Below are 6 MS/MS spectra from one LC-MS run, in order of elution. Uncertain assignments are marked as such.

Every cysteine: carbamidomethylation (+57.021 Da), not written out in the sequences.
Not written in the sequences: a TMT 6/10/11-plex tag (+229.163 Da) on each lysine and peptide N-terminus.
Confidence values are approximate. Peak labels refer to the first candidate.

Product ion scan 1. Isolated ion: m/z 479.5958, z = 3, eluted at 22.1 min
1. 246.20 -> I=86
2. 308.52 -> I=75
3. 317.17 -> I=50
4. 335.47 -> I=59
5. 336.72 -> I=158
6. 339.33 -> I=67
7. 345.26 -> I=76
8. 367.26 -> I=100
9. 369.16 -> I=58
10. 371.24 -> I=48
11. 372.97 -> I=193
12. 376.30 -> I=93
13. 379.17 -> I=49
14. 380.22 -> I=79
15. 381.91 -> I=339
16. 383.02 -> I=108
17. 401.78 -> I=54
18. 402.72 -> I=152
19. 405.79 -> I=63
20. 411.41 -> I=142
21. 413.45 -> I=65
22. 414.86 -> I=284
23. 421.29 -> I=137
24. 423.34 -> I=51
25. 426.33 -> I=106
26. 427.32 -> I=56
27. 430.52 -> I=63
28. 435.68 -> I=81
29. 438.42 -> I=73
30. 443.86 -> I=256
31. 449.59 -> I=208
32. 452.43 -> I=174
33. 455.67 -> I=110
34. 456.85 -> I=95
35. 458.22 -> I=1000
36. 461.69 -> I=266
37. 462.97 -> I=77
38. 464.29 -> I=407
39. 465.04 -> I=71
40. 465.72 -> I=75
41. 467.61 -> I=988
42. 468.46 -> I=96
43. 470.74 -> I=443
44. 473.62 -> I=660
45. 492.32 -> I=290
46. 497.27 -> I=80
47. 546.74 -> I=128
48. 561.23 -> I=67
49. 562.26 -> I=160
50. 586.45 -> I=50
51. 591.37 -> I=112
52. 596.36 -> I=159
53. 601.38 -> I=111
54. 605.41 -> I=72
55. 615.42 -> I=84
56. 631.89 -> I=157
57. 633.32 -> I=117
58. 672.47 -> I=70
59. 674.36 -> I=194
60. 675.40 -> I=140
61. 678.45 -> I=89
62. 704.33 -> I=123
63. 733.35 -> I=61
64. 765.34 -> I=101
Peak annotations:
* 464.29 = b8-H2O++
* 492.32 = y4
* 596.36 = b10++
* 631.89 = b11++
* 546.74 = b9++
* 591.37 = y5
* 601.38 = b4
* 765.34 = y7
* 678.45 = y6
* 246.20 = y2
* 380.22 = b6++
* 345.26 = y3
* 672.47 = b5
Sequence: QATAASSVM(ox)VAR - 90%
Measured neutral mass: 1435.766 Da

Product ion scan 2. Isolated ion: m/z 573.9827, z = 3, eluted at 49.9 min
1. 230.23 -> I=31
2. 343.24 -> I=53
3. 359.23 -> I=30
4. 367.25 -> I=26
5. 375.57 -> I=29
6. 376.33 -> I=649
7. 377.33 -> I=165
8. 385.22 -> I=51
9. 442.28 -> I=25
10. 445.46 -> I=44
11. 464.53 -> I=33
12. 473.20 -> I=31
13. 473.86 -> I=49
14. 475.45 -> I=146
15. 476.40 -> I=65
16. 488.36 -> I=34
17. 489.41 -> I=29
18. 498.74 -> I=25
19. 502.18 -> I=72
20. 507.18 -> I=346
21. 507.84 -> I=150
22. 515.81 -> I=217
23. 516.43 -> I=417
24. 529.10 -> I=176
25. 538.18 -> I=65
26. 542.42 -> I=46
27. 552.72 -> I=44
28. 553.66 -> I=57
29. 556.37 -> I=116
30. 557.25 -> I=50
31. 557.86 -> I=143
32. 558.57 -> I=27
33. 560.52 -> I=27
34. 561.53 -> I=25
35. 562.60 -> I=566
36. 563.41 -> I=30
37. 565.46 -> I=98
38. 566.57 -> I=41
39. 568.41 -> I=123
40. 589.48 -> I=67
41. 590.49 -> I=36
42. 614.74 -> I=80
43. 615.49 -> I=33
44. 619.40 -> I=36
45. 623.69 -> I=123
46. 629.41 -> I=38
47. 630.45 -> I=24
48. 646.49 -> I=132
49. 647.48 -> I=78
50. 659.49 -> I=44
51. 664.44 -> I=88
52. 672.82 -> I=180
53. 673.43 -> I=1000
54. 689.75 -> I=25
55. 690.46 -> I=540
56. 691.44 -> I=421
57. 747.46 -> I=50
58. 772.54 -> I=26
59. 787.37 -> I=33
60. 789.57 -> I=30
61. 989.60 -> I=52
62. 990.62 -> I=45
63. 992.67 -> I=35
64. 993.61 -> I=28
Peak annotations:
* 376.33 = y1
* 690.46 = b4
* 515.81 = y8++
* 529.10 = b8-H2O++
* 377.33 = y1 isotope
* 475.45 = y2
* 646.49 = y4
* 623.69 = b10++
* 568.41 = parent-H2O+++
* 589.48 = y3
* 629.41 = y4-NH3
* 619.40 = b3
Sequence: EPYAPGTEGNVK - 99%
Measured neutral mass: 1718.926 Da

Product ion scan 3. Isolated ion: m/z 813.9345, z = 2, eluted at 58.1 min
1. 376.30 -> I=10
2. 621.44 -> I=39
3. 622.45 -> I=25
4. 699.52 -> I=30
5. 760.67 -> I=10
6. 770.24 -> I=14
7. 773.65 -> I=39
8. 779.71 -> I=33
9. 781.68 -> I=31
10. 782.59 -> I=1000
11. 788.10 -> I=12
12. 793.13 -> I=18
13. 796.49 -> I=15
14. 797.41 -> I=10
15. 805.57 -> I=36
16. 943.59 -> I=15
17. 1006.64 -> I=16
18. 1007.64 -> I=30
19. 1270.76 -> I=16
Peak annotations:
* 621.44 = y3
* 1006.64 = b7
* 376.30 = y1
Sequence: QSSVLM(ox)DNMK - 60%; alternatively something unlisted - 40%
Measured neutral mass: 1625.854 Da

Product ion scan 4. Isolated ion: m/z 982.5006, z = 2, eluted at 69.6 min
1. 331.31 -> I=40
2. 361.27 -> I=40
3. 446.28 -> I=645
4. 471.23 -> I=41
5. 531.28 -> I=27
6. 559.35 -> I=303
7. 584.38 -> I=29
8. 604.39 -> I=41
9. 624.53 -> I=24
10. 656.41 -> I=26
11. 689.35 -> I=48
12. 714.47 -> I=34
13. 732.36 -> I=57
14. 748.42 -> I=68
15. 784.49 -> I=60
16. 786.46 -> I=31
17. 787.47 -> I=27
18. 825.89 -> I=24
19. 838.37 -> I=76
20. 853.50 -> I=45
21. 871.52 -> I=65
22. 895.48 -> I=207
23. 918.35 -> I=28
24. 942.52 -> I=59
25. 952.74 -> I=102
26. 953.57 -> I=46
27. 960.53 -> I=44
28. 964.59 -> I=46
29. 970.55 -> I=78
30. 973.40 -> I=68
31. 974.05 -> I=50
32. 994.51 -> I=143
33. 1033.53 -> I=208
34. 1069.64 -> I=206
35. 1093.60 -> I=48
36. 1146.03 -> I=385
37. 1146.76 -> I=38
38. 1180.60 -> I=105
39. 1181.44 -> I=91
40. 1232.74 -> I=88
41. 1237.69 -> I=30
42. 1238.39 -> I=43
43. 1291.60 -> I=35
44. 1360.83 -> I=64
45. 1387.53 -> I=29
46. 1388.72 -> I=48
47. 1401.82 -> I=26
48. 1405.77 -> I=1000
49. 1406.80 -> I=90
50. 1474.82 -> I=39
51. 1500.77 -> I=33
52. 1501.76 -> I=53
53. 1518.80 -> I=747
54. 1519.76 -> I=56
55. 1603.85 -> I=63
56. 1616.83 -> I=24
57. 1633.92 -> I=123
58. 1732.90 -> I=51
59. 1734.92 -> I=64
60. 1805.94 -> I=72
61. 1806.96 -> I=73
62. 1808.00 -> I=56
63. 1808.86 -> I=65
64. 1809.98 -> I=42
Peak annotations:
* 1405.77 = y12
* 1518.80 = y13
* 446.28 = b2
* 559.35 = b3
* 895.48 = y7
* 1069.64 = b8
* 994.51 = y8
* 1633.92 = y14
* 1180.60 = y10
* 1181.44 = y10 isotope
* 1406.80 = y12 isotope
* 1232.74 = b9
* 970.55 = b7
* 871.52 = b6
* 1360.83 = b10
* 1603.85 = b12
* 784.49 = b5
* 732.36 = y6
* 1519.76 = y13 isotope
* 1501.76 = y13-NH3
* 1732.90 = b13
* 1093.60 = y9
* 1388.72 = y12-NH3
* 853.50 = b6-H2O
* 604.39 = y5
* 361.27 = y3
* 331.31 = b1
* 1474.82 = b11
* 1291.60 = y11-NH3
* 1500.77 = y13-H2O
* 531.28 = a3
* 656.41 = b4
* 1616.83 = y14-NH3
Sequence: TDLPQSVVYQNEEGR - 99%
Measured neutral mass: 1962.987 Da

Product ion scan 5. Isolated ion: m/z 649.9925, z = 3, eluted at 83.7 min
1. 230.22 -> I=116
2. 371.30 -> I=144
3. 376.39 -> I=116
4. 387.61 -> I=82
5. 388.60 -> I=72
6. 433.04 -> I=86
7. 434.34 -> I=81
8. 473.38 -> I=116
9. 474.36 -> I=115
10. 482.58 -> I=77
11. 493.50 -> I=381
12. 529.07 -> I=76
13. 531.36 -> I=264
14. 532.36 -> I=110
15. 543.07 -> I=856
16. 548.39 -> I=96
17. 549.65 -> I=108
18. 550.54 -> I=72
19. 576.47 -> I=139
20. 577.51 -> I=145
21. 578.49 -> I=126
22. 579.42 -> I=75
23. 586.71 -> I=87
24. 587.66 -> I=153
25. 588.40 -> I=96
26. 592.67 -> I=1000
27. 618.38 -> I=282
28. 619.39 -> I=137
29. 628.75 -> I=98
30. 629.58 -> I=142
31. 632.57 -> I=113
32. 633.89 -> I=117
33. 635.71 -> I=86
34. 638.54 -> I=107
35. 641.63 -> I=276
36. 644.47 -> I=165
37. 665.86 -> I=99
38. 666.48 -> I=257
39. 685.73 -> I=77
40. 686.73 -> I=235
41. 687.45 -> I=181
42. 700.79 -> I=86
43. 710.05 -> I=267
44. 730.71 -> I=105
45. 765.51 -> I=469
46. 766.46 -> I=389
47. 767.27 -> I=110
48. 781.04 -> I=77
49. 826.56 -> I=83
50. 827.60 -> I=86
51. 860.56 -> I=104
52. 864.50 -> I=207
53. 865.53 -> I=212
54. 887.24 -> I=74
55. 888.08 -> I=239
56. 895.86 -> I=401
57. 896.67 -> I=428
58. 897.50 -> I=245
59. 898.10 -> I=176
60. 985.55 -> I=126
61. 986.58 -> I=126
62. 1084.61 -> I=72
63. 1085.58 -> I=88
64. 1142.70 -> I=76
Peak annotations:
* 592.67 = b11++
* 543.07 = b10++
* 765.51 = y6
* 493.50 = b9++
* 618.38 = y5
* 531.36 = y4 or b3
* 864.50 = y7
* 371.30 = y3
* 619.39 = y5 isotope
* 985.55 = b9
* 632.57 = y12++
* 665.86 = b12++
* 433.04 = y7++
* 434.34 = b2
* 482.58 = y8++
* 1084.61 = b10
Sequence: GM(ox)PPGGGGEVVFSCPVR - 99%
Measured neutral mass: 1946.956 Da

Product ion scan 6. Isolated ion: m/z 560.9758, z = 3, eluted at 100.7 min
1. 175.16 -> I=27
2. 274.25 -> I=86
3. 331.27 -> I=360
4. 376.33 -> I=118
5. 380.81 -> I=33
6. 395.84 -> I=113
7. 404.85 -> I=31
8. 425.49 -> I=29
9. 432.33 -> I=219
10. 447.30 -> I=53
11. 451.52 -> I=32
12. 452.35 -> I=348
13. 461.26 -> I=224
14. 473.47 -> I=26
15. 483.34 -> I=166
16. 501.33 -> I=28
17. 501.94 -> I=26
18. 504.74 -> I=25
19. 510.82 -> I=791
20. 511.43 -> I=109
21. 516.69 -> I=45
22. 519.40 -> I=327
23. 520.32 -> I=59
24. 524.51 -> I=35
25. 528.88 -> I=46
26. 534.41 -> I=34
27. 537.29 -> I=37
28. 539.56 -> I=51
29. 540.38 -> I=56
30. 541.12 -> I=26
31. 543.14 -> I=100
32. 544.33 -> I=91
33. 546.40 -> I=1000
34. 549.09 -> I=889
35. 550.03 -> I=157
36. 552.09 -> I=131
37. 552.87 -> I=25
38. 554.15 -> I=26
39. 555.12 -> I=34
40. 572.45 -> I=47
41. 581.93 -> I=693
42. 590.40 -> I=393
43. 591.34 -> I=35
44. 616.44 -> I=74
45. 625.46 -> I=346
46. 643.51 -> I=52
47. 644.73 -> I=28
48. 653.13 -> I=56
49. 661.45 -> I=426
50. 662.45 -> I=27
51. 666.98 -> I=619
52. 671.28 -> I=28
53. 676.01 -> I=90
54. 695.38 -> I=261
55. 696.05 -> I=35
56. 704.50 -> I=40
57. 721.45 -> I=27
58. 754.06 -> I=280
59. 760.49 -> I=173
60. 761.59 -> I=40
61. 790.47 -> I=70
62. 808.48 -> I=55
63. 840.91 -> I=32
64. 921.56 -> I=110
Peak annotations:
* 546.40 = b9++
* 510.82 = b8++
* 581.93 = b10++
* 666.98 = b12-H2O++
* 661.45 = y7
* 590.40 = y6
* 331.27 = y3
* 452.35 = b7-H2O++
* 625.46 = b11++
* 519.40 = y5
* 754.06 = b14++
* 695.38 = b13-H2O++
* 461.26 = b7++
* 432.33 = y4
* 760.49 = y8
* 921.56 = b7
* 676.01 = b12++
* 274.25 = y2
* 616.44 = b11-H2O++
* 790.47 = b6-H2O
* 520.32 = y5 isotope
* 808.48 = b6
* 761.59 = y8 isotope
* 591.34 = y6 isotope
* 380.81 = y8++
* 501.33 = y5-H2O
* 721.45 = b5
* 175.16 = y1
Sequence: GAYEASLVAASTGVR - 99%
Measured neutral mass: 1679.906 Da

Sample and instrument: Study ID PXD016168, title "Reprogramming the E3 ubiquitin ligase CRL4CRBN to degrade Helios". Sample organism: Homo sapiens. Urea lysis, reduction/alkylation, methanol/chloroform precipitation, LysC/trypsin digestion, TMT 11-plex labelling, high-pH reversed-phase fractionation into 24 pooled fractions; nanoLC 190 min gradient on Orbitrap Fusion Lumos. The proteins had been digested by trypsin. Instrument and fragmentation method: Orbitrap Fusion Lumos, CID. Fragments were measured at unit resolution, so match them within 0.5 m/z.